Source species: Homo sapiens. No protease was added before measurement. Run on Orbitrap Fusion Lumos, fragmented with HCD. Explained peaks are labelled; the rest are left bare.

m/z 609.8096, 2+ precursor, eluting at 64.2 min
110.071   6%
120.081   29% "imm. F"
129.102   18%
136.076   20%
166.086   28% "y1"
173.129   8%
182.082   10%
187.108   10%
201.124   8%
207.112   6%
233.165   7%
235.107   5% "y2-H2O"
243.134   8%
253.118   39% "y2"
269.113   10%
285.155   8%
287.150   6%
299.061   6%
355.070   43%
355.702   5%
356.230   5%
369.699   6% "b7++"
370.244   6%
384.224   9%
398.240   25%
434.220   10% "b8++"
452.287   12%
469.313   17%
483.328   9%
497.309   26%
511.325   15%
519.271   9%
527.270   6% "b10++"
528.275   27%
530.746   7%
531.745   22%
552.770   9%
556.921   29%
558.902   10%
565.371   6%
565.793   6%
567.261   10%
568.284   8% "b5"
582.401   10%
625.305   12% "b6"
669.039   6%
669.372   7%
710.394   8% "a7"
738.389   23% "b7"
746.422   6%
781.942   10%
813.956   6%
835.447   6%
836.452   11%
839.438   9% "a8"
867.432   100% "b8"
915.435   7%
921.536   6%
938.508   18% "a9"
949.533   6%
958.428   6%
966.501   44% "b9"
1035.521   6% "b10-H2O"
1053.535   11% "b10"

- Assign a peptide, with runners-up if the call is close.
  RQGPEGLEVSF (99%)